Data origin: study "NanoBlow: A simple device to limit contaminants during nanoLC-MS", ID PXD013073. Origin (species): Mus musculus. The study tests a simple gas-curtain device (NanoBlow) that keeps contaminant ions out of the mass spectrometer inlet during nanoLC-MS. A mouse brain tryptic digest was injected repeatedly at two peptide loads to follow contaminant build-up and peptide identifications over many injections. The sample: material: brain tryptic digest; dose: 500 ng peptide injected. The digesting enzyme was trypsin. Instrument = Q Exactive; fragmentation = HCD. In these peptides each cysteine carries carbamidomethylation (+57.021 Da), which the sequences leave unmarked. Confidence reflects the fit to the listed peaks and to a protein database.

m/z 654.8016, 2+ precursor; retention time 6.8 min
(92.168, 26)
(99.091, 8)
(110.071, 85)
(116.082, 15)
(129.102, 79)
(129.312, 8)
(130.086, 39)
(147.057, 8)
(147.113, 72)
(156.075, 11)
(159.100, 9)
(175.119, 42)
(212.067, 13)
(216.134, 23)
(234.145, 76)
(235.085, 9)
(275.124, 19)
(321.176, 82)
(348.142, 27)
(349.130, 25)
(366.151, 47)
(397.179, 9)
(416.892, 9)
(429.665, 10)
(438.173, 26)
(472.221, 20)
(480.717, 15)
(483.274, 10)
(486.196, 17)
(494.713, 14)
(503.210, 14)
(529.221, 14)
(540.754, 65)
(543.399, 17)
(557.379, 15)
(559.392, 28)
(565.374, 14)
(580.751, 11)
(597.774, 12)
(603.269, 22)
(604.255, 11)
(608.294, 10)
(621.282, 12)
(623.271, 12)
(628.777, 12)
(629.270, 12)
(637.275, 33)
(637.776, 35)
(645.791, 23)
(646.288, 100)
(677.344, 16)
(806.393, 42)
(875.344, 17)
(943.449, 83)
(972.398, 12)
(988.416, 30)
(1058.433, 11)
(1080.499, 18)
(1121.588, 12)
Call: NNHHEENISSK
Chance of being right: 99%
PTMs: none
Calculated monoisotopic mass: 1307.5854 Da
Share of listed intensity explained: 71%
Bond coverage: 9 of 10
Protein's organism: Mus musculus
Residues the ladder does not order: E6-N7
Assignments: 110.071 immonium H, 129.102 y1-H2O, 130.086 y1-NH3, 147.113 y1, 212.067 b2-NH3, 216.134 y2-H2O, 234.145 y2, 275.124 HH internal, 321.176 y3, 348.142 b3-H2O, 349.130 b3-NH3, 366.151 b3, 429.665 b7-NH3++, 438.173 b7++, 472.221 y8++, 486.196 b8-NH3++, 494.713 b8++, 503.210 b4, 529.221 b9-H2O++, 540.754 y9++, 597.774 y10++, 645.791 prec-H2O++, 646.288 prec-NH3++, 677.344 y6, 806.393 y7, 875.344 b7, 943.449 y8, 988.416 b8, 1058.433 b9-NH3, 1080.499 y9